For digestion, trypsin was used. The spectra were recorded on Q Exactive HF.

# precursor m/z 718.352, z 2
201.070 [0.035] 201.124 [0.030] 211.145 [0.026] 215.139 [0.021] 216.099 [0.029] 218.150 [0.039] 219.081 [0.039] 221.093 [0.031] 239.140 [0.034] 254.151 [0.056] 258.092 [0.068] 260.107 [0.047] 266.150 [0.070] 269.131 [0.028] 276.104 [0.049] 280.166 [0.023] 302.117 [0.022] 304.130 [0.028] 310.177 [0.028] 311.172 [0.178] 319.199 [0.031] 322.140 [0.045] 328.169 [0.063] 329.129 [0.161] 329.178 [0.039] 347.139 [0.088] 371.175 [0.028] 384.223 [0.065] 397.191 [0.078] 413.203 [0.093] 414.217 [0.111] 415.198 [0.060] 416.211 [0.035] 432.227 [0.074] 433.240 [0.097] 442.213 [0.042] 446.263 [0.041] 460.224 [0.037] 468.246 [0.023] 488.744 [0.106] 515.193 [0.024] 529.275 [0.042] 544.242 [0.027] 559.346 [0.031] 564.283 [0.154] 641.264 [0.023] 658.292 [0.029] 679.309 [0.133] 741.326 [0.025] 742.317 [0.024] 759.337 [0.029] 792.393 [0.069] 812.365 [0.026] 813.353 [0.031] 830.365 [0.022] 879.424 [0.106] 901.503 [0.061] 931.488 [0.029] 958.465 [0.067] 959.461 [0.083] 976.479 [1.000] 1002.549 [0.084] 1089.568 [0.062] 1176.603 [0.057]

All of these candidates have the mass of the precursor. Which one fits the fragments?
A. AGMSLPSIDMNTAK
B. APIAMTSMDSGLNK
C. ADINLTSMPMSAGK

A (AGMSLPSIDMNTAK).

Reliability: firm, 99%
Fragment assignments: 976.48 [y9], 329.13 [b4-H2O], 564.28 [y5], 679.31 [y6], 488.74 [y9^2], 879.42 [y8], 433.24 [y4], 413.20 [internal-PSID], 347.14 [b4], 959.46 [y9-NH3], 432.23 [a5], 792.39 [y7], 258.09 [internal-GMS-H2O], 958.47 [y9-H2O], 1089.57 [y10], 1176.60 [y11], 276.10 [internal-GMS], 260.11 [b3], 442.21 [b5-H2O], 218.15 [y2], 219.08 [internal-MS], 460.22 [b5], 201.07 [internal-MS-H2O], 416.21 [y4-NH3], 319.20 [y3], 201.12 [y2-NH3], 216.10 [internal-NT], 658.29 [internal-PSIDMN], 544.24 [internal-PSIDM], 211.15 [internal-LP]